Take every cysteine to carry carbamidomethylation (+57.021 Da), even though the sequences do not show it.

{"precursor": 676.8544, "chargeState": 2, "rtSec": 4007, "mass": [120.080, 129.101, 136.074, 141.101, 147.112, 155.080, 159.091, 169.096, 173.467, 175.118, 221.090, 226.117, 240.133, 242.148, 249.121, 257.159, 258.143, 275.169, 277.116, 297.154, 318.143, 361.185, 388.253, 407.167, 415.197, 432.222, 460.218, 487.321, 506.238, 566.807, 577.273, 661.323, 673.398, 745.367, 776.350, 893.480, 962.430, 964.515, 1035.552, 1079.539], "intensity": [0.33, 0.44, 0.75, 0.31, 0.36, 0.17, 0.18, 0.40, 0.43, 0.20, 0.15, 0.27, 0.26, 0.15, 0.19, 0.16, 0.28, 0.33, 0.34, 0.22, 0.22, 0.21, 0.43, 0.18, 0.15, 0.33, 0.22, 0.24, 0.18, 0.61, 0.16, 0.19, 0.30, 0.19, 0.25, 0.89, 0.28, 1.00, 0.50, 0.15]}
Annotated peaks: 147.112 is y1 +K, 275.169 is y2 +Q, 388.253 is y3 +I, 487.321 is y4 +V, 673.398 is y5 +W, 893.480 is y7 +GY, 964.515 is y8 +A, 1035.552 is y9 +A, 566.807 is y10++ +P, 221.090 is b2 +YG, 318.143 is b3 +P, 460.218 is b5 +AA, 129.101 is y1-H2O, 257.159 is y2-H2O, 258.143 is y2-NH3, 432.222 is a5, 141.101 is internal PA-CO, 155.080 is internal GP, 169.096 is internal PA, 226.117 is internal GPA, 240.133 is internal PAA, 242.148 is internal IQ, 297.154 is internal GPAA, 407.167 is internal GYW, 506.238 is internal GYWV, 136.074 is Y immonium, 159.091 is W immonium
Shortlist:
  YGPAAGYWVIQK: 99%
Chemical formula: C66H93N15O16 | Calculated mass: 1351.6925 Da | Precursor error: +1.3 ppm | Matched intensity: 76% | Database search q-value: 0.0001 | Neutral mass: 1351.694 Da | Order taken from the database: Y1-G2, G6-Y7

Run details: Taxon: Labeo rohita. Experimental condition: material: intestine tissue; treatment: vehicle (PBS injection); time: 48 hours post infection. For digestion, trypsin was used. These are HCD spectra acquired on Orbitrap Fusion.